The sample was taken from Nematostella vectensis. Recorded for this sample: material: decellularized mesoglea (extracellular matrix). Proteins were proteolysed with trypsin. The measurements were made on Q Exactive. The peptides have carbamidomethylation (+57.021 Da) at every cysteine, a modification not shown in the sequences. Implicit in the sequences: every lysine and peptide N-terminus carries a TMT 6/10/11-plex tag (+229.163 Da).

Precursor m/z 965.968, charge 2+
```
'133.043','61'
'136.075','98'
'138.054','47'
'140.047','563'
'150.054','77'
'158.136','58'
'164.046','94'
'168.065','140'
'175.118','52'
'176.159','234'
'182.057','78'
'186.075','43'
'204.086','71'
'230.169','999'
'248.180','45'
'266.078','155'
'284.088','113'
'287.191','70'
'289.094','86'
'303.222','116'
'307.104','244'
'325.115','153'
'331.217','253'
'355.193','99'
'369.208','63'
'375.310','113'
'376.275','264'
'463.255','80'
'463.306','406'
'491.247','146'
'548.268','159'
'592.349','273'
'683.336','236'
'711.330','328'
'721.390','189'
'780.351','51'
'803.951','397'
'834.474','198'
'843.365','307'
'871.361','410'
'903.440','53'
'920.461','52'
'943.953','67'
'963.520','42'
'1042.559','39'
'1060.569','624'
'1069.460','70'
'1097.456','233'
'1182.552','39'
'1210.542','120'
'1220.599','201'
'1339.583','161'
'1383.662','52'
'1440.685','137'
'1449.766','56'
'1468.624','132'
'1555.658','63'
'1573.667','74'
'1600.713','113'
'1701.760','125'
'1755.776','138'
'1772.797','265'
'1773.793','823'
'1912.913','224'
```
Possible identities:
1. TCGYCPELEESK, 0.99
Chemical formula: C76[13C]8H133N17[15N]2O28S2 | Calculated monoisotopic mass: 1929.9218 Da | Share of listed intensity explained: 57% | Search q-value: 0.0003 | Protein match: ShKT domain-containing protein (NEMVEDRAFT_v1g198760, A7RLA1) | Measured neutral mass: 1929.921 Da | Order taken from the database: none
Annotation: 133.043 = C(cam) immonium, 136.075 = Y immonium, 230.169 = intact tag, 303.222 = a1, 331.217 = b1, 376.275 = y1, 463.255 = a2, 463.306 = y2, 491.247 = b2, 548.268 = b3, 592.349 = y3, 683.336 = y9-H2O^2, 711.330 = b4, 721.390 = y4, 834.474 = y5, 843.365 = a5, 871.361 = b5, 963.520 = y6, 1042.559 = y7-H2O, 1060.569 = y7, 1069.460 = a7, 1097.456 = b7, 1182.552 = a8, 1210.542 = b8, 1220.599 = y8, 1339.583 = b9, 1383.662 = y9, 1440.685 = y10, 1468.624 = b10, 1555.658 = b11, 1600.713 = y11